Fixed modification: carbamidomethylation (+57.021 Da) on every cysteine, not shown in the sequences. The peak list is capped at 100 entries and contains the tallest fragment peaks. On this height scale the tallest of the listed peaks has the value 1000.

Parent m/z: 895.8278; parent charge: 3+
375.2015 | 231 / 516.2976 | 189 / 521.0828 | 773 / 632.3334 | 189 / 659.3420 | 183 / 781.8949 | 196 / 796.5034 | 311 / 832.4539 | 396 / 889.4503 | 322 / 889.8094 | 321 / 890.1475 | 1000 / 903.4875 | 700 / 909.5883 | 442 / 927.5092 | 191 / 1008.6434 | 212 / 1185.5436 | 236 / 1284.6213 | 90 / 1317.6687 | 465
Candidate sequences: {"RVVITGLGIVSCLGNDKATVTENLR": 0.90}
Elemental formula: C114H201N35O37S
Mass error: -1.0 ppm
Matched intensity: 71%
Bond coverage: 8 of 24
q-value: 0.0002
Protein: 3-oxoacyl-[acyl-carrier-protein] synthase 1 (fabB, Q88FC3)
Position in protein: 3-27
Observed mass: 2684.462 Da
Stretches of unproven order: R1-G8, S11-L13, G14-D16, T19-V20, T21-R25
Fragment matches: 890.1475 [precursor-NH3+++], 903.4875 [y8+], 1317.6687 [y12+], 909.5883 [b9+], 832.4539 [y7+], 889.8094 [precursor-H2O+++], 796.5034 [b8+], 1008.6434 [b10+], 927.5092 [b18++], 516.2976 [y9++], 632.3334 [y5+], 659.3420 [y12++]

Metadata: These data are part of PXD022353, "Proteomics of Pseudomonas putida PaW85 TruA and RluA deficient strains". Origin (species): Pseudomonas putida KT2440. Proteolysis: trypsin. Spectra from LTQ Orbitrap XL.